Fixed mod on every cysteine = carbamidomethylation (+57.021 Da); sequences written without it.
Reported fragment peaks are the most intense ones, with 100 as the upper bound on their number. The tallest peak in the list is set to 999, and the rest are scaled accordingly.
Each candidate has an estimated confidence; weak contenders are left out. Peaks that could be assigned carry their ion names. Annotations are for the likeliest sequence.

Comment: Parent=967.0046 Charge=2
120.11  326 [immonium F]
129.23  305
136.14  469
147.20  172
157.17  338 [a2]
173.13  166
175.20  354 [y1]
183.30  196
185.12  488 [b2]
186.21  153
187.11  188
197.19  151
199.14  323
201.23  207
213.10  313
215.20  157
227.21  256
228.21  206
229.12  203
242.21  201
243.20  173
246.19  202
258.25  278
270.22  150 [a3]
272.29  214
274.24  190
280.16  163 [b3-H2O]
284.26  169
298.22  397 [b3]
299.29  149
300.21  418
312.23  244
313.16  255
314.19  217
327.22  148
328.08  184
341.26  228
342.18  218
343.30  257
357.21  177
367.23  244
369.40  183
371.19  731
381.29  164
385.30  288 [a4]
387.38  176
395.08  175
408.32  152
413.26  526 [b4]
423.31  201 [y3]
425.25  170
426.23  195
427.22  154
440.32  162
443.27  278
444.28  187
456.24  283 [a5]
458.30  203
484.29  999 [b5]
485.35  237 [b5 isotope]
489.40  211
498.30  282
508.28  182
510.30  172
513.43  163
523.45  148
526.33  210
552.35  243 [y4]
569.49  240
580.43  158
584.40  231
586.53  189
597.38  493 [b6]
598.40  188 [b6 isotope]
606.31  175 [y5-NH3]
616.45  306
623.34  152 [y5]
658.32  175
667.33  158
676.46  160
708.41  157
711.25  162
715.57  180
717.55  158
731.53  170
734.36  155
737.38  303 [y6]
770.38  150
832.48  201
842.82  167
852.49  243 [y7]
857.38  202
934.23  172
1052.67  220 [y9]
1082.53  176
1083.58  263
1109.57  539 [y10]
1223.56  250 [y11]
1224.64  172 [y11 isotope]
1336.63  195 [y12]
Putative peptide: AIIDAILNGSLDNAETFR (0.99)
Modified residues: none
Elemental formula: C84H137N23O29
Calculated monoisotopic mass: 1931.9953 Da
Matched intensity: 33%
Measured neutral mass: 1931.995 Da
Order not shown by the fragments: A1-I2, S10-L11, T16-F17

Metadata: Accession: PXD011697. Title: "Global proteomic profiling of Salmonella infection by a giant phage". enzyme=trypsin. Tandem mass spectra were obtained on Orbitrap Fusion Lumos. Fragment tolerance: 0.5 m/z.